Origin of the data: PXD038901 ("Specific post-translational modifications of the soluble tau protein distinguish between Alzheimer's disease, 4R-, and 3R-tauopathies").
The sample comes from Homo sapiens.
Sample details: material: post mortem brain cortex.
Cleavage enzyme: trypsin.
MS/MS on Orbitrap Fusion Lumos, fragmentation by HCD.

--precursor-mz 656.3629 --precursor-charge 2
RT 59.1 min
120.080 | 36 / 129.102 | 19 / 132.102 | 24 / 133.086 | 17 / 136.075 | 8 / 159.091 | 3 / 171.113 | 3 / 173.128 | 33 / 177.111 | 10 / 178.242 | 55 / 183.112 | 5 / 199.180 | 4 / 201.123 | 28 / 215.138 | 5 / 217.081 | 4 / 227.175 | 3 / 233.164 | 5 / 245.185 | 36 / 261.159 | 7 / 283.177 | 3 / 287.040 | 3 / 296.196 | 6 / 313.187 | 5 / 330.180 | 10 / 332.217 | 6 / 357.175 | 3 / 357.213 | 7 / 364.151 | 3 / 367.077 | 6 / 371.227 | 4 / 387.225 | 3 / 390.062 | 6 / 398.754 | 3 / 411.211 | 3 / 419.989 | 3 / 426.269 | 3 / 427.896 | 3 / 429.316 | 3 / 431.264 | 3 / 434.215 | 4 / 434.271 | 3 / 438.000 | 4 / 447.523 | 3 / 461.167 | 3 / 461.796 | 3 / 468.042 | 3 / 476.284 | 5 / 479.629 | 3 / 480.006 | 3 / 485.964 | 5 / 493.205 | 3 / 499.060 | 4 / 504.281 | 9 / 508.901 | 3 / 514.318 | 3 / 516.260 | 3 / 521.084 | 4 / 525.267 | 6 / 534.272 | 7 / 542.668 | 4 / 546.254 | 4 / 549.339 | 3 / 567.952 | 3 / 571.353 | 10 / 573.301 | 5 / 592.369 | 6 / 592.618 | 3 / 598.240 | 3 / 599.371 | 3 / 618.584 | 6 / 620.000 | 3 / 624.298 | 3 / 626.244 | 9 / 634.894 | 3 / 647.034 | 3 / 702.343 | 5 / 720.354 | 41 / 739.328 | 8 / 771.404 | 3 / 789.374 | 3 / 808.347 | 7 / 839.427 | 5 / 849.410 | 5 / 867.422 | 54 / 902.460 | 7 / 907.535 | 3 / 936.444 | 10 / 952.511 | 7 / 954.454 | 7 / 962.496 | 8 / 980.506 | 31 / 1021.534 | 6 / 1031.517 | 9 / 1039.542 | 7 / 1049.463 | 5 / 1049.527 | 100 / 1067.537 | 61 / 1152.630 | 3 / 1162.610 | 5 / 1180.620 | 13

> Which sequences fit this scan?
KIDFSEFLSLL
Certainty: confident

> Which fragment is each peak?
1049.527 b9-H2O | 1067.537 b9 | 867.422 b7 | 720.354 b6 | 245.185 y2 | 120.080 F immonium | 173.128 internal-LS-CO | 980.506 b8 | 201.123 internal-LS | 132.102 y1 | 1180.620 b10 | 504.281 b4 | 962.496 b8-H2O | 357.213 b3 | 1039.542 a9 | 534.272 b9++ | 952.511 a8 | 261.159 internal-FL | 332.217 y3 | 525.267 b9-H2O++ | 592.369 y5 | 183.112 internal-LS-H2O | 1162.610 b10-H2O | 233.164 internal-FL-CO | 476.284 a4 | 702.343 b6-H2O | 573.301 b5-H2O | 849.410 b7-H2O | 839.427 a7 | 434.215 b7++ | 217.081 internal-SE | 227.175 y2-H2O | 1152.630 a10 | 364.151 internal-FSE